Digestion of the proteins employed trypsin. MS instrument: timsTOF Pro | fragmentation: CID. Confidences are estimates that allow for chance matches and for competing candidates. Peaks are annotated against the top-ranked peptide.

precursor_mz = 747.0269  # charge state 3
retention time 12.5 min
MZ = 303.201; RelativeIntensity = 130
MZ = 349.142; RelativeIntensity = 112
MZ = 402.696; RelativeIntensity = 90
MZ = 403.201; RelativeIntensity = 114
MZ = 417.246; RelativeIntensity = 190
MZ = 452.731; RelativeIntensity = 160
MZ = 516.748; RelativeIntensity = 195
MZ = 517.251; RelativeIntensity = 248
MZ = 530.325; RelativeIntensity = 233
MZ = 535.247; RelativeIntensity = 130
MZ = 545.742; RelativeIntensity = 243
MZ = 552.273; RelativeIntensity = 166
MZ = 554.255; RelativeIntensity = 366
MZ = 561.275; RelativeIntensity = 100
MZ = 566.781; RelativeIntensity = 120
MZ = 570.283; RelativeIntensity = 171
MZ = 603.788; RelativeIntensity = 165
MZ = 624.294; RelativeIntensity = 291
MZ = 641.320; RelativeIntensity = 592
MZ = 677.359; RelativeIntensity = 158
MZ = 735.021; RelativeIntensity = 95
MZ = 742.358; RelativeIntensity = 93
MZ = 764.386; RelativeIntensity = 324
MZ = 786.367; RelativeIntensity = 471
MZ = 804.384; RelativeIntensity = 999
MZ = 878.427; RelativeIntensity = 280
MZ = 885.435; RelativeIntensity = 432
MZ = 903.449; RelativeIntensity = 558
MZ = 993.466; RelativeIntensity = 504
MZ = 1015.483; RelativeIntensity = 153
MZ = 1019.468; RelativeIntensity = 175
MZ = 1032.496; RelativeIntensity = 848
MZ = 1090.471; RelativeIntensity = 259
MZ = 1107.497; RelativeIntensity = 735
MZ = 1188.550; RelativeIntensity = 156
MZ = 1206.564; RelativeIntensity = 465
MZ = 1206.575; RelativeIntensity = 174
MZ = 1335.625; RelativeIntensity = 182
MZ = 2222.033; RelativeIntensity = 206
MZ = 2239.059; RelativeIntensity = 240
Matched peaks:
303.201: y3
417.246: y4
530.325: y5
677.359: y6
764.386: y7
878.427: y8
1107.497: y10
554.255: y10++
1206.575: y11
603.788: y11++
1335.625: y12
570.283: b6
641.320: b7
804.384: b8
903.449: b9
1032.496: b10
1090.471: y10-NH3
545.742: y10-NH3++
1188.550: y11-H2O
552.273: b6-H2O
624.294: b7-NH3
786.367: b8-H2O
885.435: b9-H2O
Top hit: QGPTSVAYVEVN[Deamidated]NNSM[Oxidation]LNVGK selected as M+1 (90%)
Mods: deamidation on N12 and oxidation on M16
Molecular formula: C94H152N26O35S
Matched intensity: 72%
Order not shown by the fragments: Q1-V6, N12-N13, V19-K21